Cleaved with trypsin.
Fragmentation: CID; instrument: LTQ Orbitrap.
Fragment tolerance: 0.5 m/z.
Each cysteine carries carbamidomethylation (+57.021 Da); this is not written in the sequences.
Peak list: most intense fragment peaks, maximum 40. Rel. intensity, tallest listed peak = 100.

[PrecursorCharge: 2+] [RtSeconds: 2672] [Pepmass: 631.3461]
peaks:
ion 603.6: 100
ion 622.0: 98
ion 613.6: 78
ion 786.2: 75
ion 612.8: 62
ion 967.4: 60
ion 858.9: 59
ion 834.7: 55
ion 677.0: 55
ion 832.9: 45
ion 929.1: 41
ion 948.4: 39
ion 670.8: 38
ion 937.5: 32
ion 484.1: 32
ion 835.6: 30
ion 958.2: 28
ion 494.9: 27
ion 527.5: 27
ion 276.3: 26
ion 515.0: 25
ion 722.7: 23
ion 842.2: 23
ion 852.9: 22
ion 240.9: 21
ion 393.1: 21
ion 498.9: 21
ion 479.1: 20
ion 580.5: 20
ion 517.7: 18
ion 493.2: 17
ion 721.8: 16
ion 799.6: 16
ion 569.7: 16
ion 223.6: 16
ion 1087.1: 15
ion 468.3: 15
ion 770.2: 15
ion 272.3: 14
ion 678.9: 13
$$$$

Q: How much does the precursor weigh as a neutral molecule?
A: Evaluating 2 × (m/z − 1.00728) gives 1260.678 Da.

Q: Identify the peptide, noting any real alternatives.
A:
  DVVILMDSLTR | 99%

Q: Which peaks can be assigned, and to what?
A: 276.3 [y2]; 622.0 [precursor-H2O²⁺]; 722.7 [y6]; 948.4 [y8]

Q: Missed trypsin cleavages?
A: No missed sites.

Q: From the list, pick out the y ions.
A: y2, y6 and y8.